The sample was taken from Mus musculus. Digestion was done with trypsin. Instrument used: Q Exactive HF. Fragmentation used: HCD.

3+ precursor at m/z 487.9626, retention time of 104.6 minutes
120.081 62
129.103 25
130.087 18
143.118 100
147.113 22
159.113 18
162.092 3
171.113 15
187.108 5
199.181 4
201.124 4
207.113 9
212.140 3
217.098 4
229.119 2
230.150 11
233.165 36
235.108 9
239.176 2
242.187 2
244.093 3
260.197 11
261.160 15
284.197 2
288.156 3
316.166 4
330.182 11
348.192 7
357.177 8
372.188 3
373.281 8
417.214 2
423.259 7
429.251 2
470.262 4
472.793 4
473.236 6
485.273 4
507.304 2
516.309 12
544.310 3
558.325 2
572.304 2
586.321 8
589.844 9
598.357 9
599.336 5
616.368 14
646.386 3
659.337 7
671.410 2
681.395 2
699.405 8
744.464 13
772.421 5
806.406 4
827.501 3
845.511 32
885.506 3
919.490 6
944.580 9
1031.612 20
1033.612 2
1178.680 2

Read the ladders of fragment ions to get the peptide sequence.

The precursor ion (m/z 487.9626, charge 3+) has a neutral mass of 1460.866 Da.

The y series goes from the C-terminus, and its starting value is water plus a proton (19.018):
y1 147.113: +128.095 = K
y2 260.197: +113.084 = L/I
y3 373.281: +113.084 = L/I
y5 616.368: +243.087 = a gap consistent with D + Q, or E + N, or G + W
y6 744.464: +128.096 = K
y7 845.511: +101.047 = T
y8 944.580: +99.069 = V
y9 1031.612: +87.032 = S
y10 1178.680: +147.068 = F
Interval from the last y ion to the full peptide (MH+): 283.19 = an unassigned stretch

b series read N-terminus first; origin at a proton (1.007):
b2 171.113: +170.106 = a gap consistent with A + V, or G + L/I
b3 284.197: +113.084 = L/I

These singly charged ions give only part of the sequence: [gap 170.106]LFSVTK[gap 243.087]LLK. Read L as L or I.

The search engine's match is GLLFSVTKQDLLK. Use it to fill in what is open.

- GL: calculated 170.106, observed 170.106
- QD: calculated 243.086, observed 243.087
Total: 1460.860 Da calculated, 1460.866 Da from the precursor.

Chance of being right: 0.99
Fragment annotation: imm F 120.081 | y1-H2O 129.103 | y1-NH3 130.087 | a2 143.118 | y1 147.113 | internal SV-CO 159.113 | b2 171.113 | internal SV 187.108 | internal VT 201.124 | internal FS-CO 207.113 | internal TK-H2O 212.140 | internal FS-H2O 217.098 | internal DL 229.119 | internal TK 230.150 | internal LF-CO 233.165 | internal FS 235.108 | y2-H2O 242.187 | internal QD 244.093 | y2 260.197 | internal LF 261.160 | b3 284.197 | internal SVT 288.156 | internal LFS-H2O 330.182 | internal LFS 348.192 | internal QDL 357.177 | internal KQD 372.188 | y3 373.281 | y7++ 423.259 | internal QDLL 470.262 | y8++ 472.793 | internal TKQD 473.236 | internal KQDL 485.273 | y9-H2O++ 507.304 | y9++ 516.309 | y10++ 589.844 | y5-H2O 598.357 | y5-NH3 599.336 | y5 616.368 | y11++ 646.386 | y6 744.464 | y7-H2O 827.501 | y7 845.511 | y8 944.580 | y9 1031.612 | y10 1178.680